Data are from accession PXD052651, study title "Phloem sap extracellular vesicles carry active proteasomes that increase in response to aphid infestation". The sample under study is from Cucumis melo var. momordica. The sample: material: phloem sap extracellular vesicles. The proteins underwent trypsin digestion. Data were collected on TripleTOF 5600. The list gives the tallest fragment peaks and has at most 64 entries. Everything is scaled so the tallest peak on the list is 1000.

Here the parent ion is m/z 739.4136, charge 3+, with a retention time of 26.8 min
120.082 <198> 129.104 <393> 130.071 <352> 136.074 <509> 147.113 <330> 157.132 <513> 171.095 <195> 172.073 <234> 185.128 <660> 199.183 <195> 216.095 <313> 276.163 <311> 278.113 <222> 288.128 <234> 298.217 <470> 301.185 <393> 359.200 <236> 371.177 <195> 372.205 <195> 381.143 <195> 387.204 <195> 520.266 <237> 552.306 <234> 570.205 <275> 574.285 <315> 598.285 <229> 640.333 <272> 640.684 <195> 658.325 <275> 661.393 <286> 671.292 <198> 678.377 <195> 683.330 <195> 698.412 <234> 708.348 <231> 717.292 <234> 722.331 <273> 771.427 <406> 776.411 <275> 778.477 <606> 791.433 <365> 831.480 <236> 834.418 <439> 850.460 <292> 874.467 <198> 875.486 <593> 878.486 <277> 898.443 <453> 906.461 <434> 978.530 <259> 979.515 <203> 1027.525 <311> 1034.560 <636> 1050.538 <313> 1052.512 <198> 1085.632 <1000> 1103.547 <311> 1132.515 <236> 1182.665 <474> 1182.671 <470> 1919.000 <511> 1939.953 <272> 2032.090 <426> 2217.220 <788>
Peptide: ALIYSKDDKPPLVDGLSKEK
Posterior probability: 0.99
Intensity explained: 38%; Protein match: Protein SIEVE ELEMENT OCCLUSION B (E6C27_scaffold501G001880, A0A5A7V141); Position in protein: 320-339; Organism: Cucumis melo; Neutral mass: 2215.219 Da; Residues the ladder does not order: A1-L2, S5-D7, P11-L12, G15-E19
Annotated peaks:
- y1, 147.113
- y6, 661.393
- y7, 776.411
- y8, 875.486
- y10, 1085.632
- y11, 1182.671
- y16²⁺, 878.486
- y17, 1919.000
- y18, 2032.090
- b2, 185.128
- b3, 298.217
- b7, 791.433
- b8, 906.461
- b9, 1034.560
- y1-H2O, 129.104
- a2, 157.132
- imm(Y), 136.074